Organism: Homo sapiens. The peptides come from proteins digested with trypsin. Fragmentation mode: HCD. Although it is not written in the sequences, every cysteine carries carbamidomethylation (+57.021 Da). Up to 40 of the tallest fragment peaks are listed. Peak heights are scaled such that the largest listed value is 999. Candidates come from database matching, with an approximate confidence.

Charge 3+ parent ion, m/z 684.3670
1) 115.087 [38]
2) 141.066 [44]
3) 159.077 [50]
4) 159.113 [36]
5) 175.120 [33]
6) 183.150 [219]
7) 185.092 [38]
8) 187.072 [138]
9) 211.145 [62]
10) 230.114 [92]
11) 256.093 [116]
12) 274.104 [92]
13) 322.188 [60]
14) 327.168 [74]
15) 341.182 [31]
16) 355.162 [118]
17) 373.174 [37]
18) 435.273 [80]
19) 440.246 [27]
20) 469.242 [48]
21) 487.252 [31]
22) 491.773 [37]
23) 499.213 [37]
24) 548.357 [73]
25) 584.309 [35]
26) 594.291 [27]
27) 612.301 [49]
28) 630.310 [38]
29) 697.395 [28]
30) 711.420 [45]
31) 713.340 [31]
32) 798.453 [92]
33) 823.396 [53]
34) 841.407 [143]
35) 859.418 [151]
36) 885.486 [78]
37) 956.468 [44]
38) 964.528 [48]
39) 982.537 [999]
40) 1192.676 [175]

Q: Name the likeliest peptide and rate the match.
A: GESVGSITQPLPSSYLIFR
How sure: near certain

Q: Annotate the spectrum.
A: 175.120 [y1], 322.188 [y2], 435.273 [y3], 548.357 [y4], 711.420 [y5], 798.453 [y6], 885.486 [y7], 982.537 [y8], 491.773 [y8++], 1192.676 [y10], 187.072 [b2], 274.104 [b3], 373.174 [b4], 630.310 [b7], 859.418 [b9], 956.468 [b10], 964.528 [y8-H2O], 256.093 [b3-H2O], 355.162 [b4-H2O], 499.213 [b6-H2O], 612.301 [b7-H2O], 841.407 [b9-H2O], 159.077 [a2], 183.150 [PL-CO internal], 185.092 [PS internal], 211.145 [PL internal], 230.114 [TQ internal], 327.168 [TQP internal]

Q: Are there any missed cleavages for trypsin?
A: There are none.

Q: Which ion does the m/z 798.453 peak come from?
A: The peak at m/z 798.453 comes from y6, that is, the last 6 residues (SYLIFR), charge 1+.